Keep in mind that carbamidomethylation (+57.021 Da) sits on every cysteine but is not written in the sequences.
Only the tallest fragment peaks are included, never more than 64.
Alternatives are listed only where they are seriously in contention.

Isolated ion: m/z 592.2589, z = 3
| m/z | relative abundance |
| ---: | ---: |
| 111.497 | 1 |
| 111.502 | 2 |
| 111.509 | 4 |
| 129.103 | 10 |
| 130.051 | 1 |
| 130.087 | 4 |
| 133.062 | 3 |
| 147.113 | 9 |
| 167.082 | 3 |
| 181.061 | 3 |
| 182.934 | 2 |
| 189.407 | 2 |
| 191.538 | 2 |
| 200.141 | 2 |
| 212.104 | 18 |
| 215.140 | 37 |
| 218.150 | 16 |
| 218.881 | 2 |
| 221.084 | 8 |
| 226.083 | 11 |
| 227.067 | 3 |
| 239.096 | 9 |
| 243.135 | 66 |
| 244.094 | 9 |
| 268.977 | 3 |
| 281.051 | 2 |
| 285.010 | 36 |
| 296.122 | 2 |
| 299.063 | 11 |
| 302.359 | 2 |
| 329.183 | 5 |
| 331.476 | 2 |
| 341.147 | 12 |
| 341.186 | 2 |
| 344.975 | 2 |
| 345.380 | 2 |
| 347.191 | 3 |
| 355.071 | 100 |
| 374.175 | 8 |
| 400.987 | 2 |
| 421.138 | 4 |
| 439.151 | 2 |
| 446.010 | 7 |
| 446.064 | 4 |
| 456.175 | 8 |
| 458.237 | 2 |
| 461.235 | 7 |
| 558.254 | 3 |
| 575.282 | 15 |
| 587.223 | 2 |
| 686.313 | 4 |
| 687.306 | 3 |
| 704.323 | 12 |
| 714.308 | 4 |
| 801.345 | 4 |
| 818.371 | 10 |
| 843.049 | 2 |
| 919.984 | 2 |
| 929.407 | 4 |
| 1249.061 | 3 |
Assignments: 243.135 = b2, 215.140 = a2, 212.104 = internal PN, 218.150 = y2, 575.282 = y5, 704.323 = y6, 341.147 = internal PNE, 226.083 = internal NE-H2O, 818.371 = y7, 129.103 = y1-H2O, 244.094 = internal NE, 147.113 = y1, 456.175 = internal PNED, 374.175 = b3, 461.235 = y4, 329.183 = y3-H2O, 130.087 = y1-NH3, 714.308 = b6, 929.407 = y8-NH3, 801.345 = y7-NH3, 686.313 = y6-H2O, 558.254 = y5-NH3, 687.306 = y6-NH3, 347.191 = y3, 200.141 = y2-H2O
Interpretation: LEMPNEDQNENNEAK - almost certain, 99%
PTMs: none; Theoretical neutral mass: 1773.7476 Da; Precursor error: +4.1 ppm; Matched intensity: 54%; Backbone bonds with an ion: 10 of 14; Source protein: Pseudouridylate synthase RPUSD4, mitochondrial (RPUSD4, Q96CM3); Position in protein: 358-372; Taxon: Homo sapiens; Measured neutral mass: 1773.755 Da; Order not shown by the fragments: L1-E2, P4-E6, D7-Q8

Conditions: Species of origin: Homo sapiens. The peptides come from proteins digested with trypsin. Precursors were fragmented using HCD.